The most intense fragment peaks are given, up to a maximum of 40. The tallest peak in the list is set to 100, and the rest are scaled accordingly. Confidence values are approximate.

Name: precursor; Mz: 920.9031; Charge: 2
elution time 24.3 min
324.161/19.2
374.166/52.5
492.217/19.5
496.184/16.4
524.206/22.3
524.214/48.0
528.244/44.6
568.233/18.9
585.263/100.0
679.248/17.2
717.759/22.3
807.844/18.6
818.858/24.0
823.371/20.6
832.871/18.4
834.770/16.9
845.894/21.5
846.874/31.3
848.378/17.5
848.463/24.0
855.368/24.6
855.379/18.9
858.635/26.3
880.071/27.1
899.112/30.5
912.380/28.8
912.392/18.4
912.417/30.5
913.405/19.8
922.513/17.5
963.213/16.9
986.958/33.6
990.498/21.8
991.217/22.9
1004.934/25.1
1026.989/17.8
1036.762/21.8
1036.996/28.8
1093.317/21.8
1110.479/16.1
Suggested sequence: FGFGDSRGGGGNFGPGPGSN (90%)
Mods: none | Observed mass: 1839.792 Da
Peak assignments: 585.263: y7, 374.166: y4, 524.214: b5, 528.244: y6, 818.858: y18 2+, 568.233: y7-NH3, 912.392: precursor-NH3 2+

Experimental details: The sample was obtained from Mus musculus. Experimental condition: material: kidney; extract: endogenous peptide extract. No enzymatic digestion preceded the measurement of these peptides. Acquisition instrument: timsTOF HT.